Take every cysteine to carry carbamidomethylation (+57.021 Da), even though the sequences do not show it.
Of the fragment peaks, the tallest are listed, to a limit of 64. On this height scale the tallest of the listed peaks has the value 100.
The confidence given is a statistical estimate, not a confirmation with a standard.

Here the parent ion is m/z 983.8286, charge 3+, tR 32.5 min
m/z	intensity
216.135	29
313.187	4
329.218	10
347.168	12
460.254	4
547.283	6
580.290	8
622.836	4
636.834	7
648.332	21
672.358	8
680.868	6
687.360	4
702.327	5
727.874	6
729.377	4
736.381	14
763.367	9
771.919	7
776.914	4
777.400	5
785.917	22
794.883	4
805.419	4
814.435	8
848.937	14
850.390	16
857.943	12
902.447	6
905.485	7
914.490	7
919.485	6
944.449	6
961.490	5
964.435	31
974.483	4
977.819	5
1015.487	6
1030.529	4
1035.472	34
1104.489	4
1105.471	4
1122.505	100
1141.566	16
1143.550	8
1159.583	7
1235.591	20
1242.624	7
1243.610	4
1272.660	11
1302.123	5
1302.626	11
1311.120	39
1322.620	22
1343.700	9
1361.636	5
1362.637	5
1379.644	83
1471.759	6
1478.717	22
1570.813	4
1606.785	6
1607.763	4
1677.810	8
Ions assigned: 347.168 (y3 +GDR); 460.254 (y4 +I); 547.283 (y5 +S); 648.332 (y6 +T); 763.367 (y7 +D); 850.390 (y8 +S); 964.435 (y9 +N); 1035.472 (y10 +A); 1122.505 (y11 +S); 1235.591 (y12 +I); 1322.620 (y13 +S); 1379.644 (y14 +G); 1478.717 (y15 +V); 1606.785 (y16 +Q); 1677.810 (y17 +A); 1311.120 (y25++); 329.218 (b3 +ISK); 687.360 (b6 +PCT); 902.447 (b8 +TN); 1030.529 (b9 +K); 1159.583 (b10 +E); 580.290 (b10++); 1272.660 (b11 +I); 636.834 (b11++); 1343.700 (b12 +A); 672.358 (b12++); 1471.759 (b13 +Q); 736.381 (b13++); 1570.813 (b14 +V); 785.917 (b14++); 814.435 (b15++ +G); 857.943 (b16++ +S); 914.490 (b17++ +I); 1104.489 (y11-H2O); 1105.471 (y11-NH3); 1361.636 (y14-H2O); 1362.637 (y14-NH3); 794.883 (y16-H2O++); 1302.123 (y25-H2O++); 1302.626 (y25-NH3++); 1141.566 (b10-H2O); 727.874 (b13-NH3++); 776.914 (b14-H2O++); 777.400 (b14-NH3++); 805.419 (b15-H2O++); 848.937 (b16-H2O++); 905.485 (b17-H2O++); 977.819 (precursor-H2O+++); 216.135 (internal SK); 313.187 (internal SKP); 702.327 (internal PCTTNK)
Peptide: ISKPCTTNKEIAQVGSISANSDTSIGDR 99%
Molecular formula: C120H205N37O47S
Calculated mass: 2948.4509 Da
Mass error: +4.4 ppm
Share of listed intensity explained: 91%
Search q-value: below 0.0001
Protein: Chaperonin GroEL (groEL, A0A081VBU0)
Order not shown by the fragments: I1-K3, P4-T6, T7-N8, G26-R28

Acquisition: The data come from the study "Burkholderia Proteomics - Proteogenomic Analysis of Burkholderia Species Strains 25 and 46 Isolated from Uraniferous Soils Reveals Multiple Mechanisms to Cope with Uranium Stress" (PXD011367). Taxonomy: Burkholderia sp. H5.7(2011). Cell pellets lysed in SDS buffer with freeze-thaw and bead beating; SDS-PAGE lanes cut into four sections, in-gel trypsin digestion; nanoLC C18 60 min gradient, Q Exactive HF data-dependent MS/MS; three technical replicates. Conditions of this sample: strain: SRS-46; genome: SAMN08567954; material: cells; treatment: untreated (no uranium); dose: 0 µM uranium; time: 1 day; medium: 4 M medium with 0.04% yeast extract. Digestion: trypsin.